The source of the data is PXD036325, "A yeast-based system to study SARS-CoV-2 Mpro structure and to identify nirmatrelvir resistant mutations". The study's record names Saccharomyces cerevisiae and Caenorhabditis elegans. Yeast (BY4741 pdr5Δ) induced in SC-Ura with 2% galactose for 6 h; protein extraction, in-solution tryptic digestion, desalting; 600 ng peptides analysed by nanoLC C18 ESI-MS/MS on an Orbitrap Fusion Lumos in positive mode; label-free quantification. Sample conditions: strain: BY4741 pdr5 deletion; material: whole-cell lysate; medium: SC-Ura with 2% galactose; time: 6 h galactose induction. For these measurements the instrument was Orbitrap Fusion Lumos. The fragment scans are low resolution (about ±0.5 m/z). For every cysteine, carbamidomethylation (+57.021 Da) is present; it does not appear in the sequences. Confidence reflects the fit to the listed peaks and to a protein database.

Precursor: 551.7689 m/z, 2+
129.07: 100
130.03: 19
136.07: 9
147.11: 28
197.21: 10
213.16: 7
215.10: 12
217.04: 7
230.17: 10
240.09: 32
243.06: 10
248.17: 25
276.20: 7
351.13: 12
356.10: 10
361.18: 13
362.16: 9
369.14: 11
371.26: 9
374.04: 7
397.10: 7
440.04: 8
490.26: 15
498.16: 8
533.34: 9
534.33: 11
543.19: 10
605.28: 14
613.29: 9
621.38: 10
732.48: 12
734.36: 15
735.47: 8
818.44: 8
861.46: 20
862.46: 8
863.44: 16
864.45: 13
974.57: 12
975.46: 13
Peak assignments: 147.11 -> y1+ | 248.17 -> y2+ | 361.18 -> y3+ | 490.26 -> y4+ | 605.28 -> y5+ | 734.36 -> y6+ | 863.44 -> y7+ | 240.09 -> b2+ | 369.14 -> b3+ | 498.16 -> b4+ | 613.29 -> b5+ | 129.07 -> y1-H2O+ | 230.17 -> y2-H2O+ | 351.13 -> b3-H2O+ | 735.47 -> y6+ iso1
ID: [Ammonia-loss]-QKEEDELTK
Probability: 0.99
Also possible: n/a
Elemental formula: C46H75N11O20; Precursor mass error: +3.9 ppm; Intensity explained: 55%; Bonds covered: 7 of 8; Neutral mass: 1101.523 Da